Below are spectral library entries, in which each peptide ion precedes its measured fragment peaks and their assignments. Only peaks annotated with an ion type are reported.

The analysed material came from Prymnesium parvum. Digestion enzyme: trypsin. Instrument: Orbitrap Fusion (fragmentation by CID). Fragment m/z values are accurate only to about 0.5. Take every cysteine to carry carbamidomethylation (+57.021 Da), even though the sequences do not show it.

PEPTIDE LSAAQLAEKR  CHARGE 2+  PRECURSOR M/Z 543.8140
887.50 / 15 "y8 13C";
886.53 / 21 "y8";
816.52 / 10 "y7 13C";
815.53 / 23 "y7";
784.41 / 19 "b8";
766.43 / 11 "b8-H2O";
745.49 / 15 "y6 13C";
744.44 / 45 "y6";
727.44 / 6 "y6-NH3";
655.34 / 7 "b7";
638.36 / 9 "b7-NH3";
617.29 / 17 "y5 13C";
616.42 / 51 "y5";
584.25 / 9 "b6";
567.24 / 6 "b6-NH3";
535.29 / 91 "precursor-H2O++";
504.36 / 12 "y4 13C";
503.28 / 61 "y4";
487.28 / 52 "y9++";
471.29 / 16 "b5";
454.24 / 9 "b5-NH3";
443.70 / 42 "y8++";
433.13 / 5 "y3 13C";
432.22 / 25 "y3";
408.18 / 14 "y7++";
343.22 / 13 "b4";
315.22 / 9 "a4";
303.21 / 100 "y2";
272.23 / 11 "b3";
254.18 / 22 "b3-H2O";
201.08 / 7 "b2";
183.16 / 5 "b2-H2O";
175.21 / 27 "y1"
Estimated probability: 0.99

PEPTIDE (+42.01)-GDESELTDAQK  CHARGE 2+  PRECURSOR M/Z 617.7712
1089.52 / 8 "b10 13C";
1088.48 / 11 "b10";
960.32 / 15 "b9";
891.42 / 30 "y8";
889.25 / 8 "b8";
871.31 / 5 "b8-H2O";
804.49 / 25 "y7";
775.26 / 21 "b7 13C";
774.30 / 83 "b7";
676.39 / 26 "y6 13C";
675.40 / 56 "y6";
674.27 / 12 "b6 13C";
673.28 / 61 "b6";
608.78 / 70 "precursor-H2O++";
568.28 / 5 "y10++";
563.37 / 17 "y5 13C";
562.34 / 67 "y5";
561.15 / 6 "b5 13C";
560.17 / 42 "b5";
559.32 / 16 "y10-H2O++";
544.29 / 7 "y5-H2O";
543.16 / 5 "b5-H2O 13C";
542.16 / 24 "b5-H2O";
462.20 / 17 "y4 13C";
461.24 / 100 "y4";
446.25 / 6 "y8++";
444.24 / 8 "y4-NH3";
431.13 / 12 "b4";
346.21 / 15 "y3";
344.12 / 26 "b3";
275.20 / 10 "y2"
Estimated probability: 0.99